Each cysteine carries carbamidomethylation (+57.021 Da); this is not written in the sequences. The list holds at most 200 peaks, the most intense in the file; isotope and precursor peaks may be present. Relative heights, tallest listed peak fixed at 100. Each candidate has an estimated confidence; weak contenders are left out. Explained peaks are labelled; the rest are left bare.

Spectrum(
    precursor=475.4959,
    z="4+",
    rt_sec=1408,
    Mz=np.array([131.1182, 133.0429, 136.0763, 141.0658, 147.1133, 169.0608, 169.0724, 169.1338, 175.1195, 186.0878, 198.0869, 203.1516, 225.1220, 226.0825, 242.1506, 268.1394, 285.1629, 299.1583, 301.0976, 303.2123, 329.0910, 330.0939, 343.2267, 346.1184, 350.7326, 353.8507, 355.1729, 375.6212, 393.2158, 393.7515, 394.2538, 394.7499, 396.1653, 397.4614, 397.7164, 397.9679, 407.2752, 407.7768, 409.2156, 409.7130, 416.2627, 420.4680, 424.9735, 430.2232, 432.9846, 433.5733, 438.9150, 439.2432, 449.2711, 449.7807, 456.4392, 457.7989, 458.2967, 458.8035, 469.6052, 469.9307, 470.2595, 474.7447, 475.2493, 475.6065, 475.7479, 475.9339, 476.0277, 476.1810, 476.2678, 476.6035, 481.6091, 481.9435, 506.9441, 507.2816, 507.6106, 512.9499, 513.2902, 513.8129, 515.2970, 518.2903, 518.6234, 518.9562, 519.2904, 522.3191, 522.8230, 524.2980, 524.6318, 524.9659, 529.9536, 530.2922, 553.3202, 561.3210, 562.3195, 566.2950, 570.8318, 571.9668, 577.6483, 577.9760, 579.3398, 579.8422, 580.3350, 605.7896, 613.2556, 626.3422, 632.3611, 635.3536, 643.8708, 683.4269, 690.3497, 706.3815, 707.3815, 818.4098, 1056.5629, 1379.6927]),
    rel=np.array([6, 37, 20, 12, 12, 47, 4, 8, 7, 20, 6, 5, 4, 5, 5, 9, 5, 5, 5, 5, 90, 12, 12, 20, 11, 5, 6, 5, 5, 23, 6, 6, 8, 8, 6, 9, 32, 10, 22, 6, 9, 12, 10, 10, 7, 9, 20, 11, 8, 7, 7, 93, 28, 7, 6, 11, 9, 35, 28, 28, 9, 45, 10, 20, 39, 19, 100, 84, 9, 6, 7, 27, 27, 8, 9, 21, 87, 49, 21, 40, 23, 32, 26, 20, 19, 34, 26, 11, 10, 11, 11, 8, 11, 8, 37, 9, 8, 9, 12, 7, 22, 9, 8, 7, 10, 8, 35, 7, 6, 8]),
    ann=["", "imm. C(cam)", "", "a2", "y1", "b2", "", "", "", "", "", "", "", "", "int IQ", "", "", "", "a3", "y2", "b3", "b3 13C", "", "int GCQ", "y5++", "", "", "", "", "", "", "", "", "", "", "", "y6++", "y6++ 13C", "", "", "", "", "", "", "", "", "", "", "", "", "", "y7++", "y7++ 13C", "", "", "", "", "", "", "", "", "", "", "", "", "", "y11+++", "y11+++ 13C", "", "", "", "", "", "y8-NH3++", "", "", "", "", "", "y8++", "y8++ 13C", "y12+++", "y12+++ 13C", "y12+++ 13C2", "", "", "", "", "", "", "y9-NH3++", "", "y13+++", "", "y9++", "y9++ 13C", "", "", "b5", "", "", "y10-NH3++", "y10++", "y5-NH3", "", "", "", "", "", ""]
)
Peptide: (-17.03)-QGCQRENETLIQRRK, high, 99%
Elemental formula: C76H131N29O26S
Share of listed intensity explained: 43%
Cleavages seen: 11 of 14
Taxon: Homo sapiens
Precursor neutral mass: 1897.954 Da

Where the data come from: The sample analysed here came from Homo sapiens. Sample conditions: strain: U2OS; treatment: hydroxyurea; time: 2 h; extract: His10-SUMO-2 conjugate purification (denaturing). Proteolytic enzyme: trypsin. Note that fragmentation was by HCD.